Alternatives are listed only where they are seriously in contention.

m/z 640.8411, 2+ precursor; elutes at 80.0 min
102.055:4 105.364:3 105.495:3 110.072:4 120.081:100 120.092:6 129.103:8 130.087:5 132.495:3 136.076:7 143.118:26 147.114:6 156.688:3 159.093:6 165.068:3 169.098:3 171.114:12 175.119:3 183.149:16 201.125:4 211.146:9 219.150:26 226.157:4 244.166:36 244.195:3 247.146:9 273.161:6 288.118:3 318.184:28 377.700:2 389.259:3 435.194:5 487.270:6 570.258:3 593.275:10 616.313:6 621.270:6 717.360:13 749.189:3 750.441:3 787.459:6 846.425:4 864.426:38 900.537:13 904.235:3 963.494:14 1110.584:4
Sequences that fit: {"GLFVFTEGWPK": 0.99}
Intensity explained: 73% | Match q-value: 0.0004 | From protein: Cytochrome b-c1 complex subunit 10, mitochondrial (QCR10, P37299) | Position in protein: 40-50 | Order not shown by the fragments: G1-L2, G8-W9
Peak annotations: 102.055 immonium E | 120.081 immonium F | 129.103 y1-H2O | 130.087 y1-NH3 | 143.118 a2 | 147.114 y1 | 159.093 immonium W | 171.114 b2 | 219.150 int(FV-CO) | 226.157 y2-H2O | 244.166 y2 | 247.146 int(FV) | 288.118 int(TEG) | 318.184 b3 | 435.194 int(FTEG) | 487.270 y4 | 616.313 y5 | 717.360 y6 | 846.425 y7-H2O | 864.426 y7 | 963.494 y8

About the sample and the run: Source organism: Saccharomyces cerevisiae. The protease used was trypsin. Fragment ions were generated by HCD.